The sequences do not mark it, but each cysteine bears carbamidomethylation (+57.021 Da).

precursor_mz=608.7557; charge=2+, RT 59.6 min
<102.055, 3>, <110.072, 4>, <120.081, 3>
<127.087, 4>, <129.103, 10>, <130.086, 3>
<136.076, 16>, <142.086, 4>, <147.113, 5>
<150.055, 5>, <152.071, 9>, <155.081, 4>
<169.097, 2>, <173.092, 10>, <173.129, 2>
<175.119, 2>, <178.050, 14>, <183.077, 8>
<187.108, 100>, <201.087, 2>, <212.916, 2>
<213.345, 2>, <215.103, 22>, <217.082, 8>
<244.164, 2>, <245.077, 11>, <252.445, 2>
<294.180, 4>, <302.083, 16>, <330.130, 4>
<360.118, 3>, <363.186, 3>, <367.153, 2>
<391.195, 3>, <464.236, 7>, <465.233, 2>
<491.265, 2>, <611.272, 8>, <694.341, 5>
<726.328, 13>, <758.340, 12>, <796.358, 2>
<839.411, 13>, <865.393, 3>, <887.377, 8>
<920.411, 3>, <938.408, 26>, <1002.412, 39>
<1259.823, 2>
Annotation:
147.113 → y1 +K
363.186 → y3 +SE
464.236 → y4 +T
611.272 → y5 +M(+15.99)
758.340 → y6 +F
887.377 → y7 +E
1002.412 → y8 +D
215.103 → b2 +DV
330.130 → b3 +D
129.103 → y1-H2O
130.086 → y1-NH3
694.341 → y6-CH4SO
938.408 → y8-CH4SO
187.108 → a2
217.082 → int(SE)
245.077 → int(DE)
102.055 → Imm-E
120.081 → Imm-F
ID: DVDEFM(+15.99)TSEK
ID confidence: confident
Formula: C50H77N11O22S
Theoretical neutral mass: 1215.4965 Da
Error: +0.3 ppm
Bond coverage: 7 of 9
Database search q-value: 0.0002

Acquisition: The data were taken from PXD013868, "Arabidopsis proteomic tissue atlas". Species sampled: Arabidopsis thaliana. Sample conditions: strain: Columbia-0; genotype: wild type. Enzyme used for proteolysis: trypsin. Data were collected with HCD fragmentation on Q Exactive HF.